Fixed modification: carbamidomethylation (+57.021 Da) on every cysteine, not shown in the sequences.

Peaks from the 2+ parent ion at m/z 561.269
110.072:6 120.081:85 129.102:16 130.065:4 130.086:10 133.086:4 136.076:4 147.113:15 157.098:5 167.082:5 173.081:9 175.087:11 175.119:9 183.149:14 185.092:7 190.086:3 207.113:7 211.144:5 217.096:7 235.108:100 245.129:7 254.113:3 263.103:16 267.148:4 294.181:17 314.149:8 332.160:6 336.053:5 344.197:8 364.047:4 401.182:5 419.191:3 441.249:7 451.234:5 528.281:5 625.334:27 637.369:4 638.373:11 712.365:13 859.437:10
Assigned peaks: a2 at 235.11 | imm F at 120.08 | y5 at 625.33 | y2 at 294.18 | y1-H2O at 129.10 | b2 at 263.10 | y1 at 147.11 | y6 at 712.37 | y7 at 859.44 | y1-NH3 at 130.09 | internal FSP-H2O at 314.15 | y3 at 441.25 | internal SP at 185.09 | internal FSP at 332.16 | internal SP-CO at 157.10 | y4 at 528.28 | internal SP-H2O at 167.08 | internal FSPS at 419.19
Proposed sequence: DFFSPSFFK
Chance of being right: 0.99
Calculated mass: 1120.5229 Da
Explained intensity: 72%
Bond coverage: 7 of 8
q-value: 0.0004
Stretches of unproven order: D1-F2

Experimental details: Species in the dataset: Spodoptera frugiperda and Trichoplusia ni. Experimental condition: strain: Sf21; material: cells; extract: tryptic peptides, high pH reversed-phase prefractionated; method: MaxQuant Andromeda peak list, HCD FTMS. Proteins were cut into peptides with trypsin. Fragment peaks have been charge-reduced to 1+ wherever their charge could be determined.